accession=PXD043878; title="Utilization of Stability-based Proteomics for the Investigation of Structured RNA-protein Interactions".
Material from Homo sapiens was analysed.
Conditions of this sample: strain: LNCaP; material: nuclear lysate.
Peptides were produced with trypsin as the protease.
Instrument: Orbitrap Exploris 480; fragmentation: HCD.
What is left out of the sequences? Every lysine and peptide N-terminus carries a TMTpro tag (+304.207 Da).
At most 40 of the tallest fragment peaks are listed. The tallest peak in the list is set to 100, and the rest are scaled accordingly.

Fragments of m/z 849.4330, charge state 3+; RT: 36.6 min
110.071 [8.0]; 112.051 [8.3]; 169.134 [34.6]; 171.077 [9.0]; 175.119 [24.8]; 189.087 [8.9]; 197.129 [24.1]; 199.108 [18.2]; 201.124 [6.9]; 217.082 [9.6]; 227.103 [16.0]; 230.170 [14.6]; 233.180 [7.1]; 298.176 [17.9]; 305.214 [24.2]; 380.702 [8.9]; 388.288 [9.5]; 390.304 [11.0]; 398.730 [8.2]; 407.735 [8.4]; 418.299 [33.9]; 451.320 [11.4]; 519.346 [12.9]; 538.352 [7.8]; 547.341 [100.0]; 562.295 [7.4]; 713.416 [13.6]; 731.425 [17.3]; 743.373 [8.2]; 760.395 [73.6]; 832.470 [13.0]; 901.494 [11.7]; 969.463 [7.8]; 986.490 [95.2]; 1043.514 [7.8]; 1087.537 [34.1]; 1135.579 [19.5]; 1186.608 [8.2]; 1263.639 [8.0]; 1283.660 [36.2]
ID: LEPSTSTDQPVTPEPTSQATR (prob. 0.99)
PTMs: only the fixed ones
Precursor error: -2.4 ppm
Bond coverage: 12 of 20
Source protein: Mediator of DNA damage checkpoint protein 1 (MDC1, Q14676)
Protein positions: 1414-1434
Organism: Homo sapiens
Observed mass: 2545.277 Da
Order taken from the database: P3-S4, S6-D8, P13-E14, P15-T16, S17-T20
Annotated peaks:
110.071 [8.0] ?; 112.051 [8.3] ?; 169.134 [34.6] internal PV-CO; 171.077 [9.0] internal ST-H2O; 175.119 [24.8] y1; 189.087 [8.9] internal ST; 197.129 [24.1] internal PV; 199.108 [18.2] internal TP; 201.124 [6.9] internal VT; 217.082 [9.6] internal TD; 227.103 [16.0] internal EP; 230.170 [14.6] ?; 233.180 [7.1] ?; 298.176 [17.9] internal PVT; 305.214 [24.2] cleaved tag; 380.702 [8.9] y7(2+); 388.288 [9.5] ?; 390.304 [11.0] a1; 398.730 [8.2] ?; 407.735 [8.4] ?; 418.299 [33.9] b1; 451.320 [11.4] ?; 519.346 [12.9] a2; 538.352 [7.8] ?; 547.341 [100.0] b2; 562.295 [7.4] y5; 713.416 [13.6] b4-H2O; 731.425 [17.3] b4; 743.373 [8.2] y7-NH3; 760.395 [73.6] y7; 832.470 [13.0] b5; 901.494 [11.7] b6-H2O; 969.463 [7.8] y9-NH3; 986.490 [95.2] y9; 1043.514 [7.8] ?; 1087.537 [34.1] y10; 1135.579 [19.5] b8; 1186.608 [8.2] y11; 1263.639 [8.0] b9; 1283.660 [36.2] y12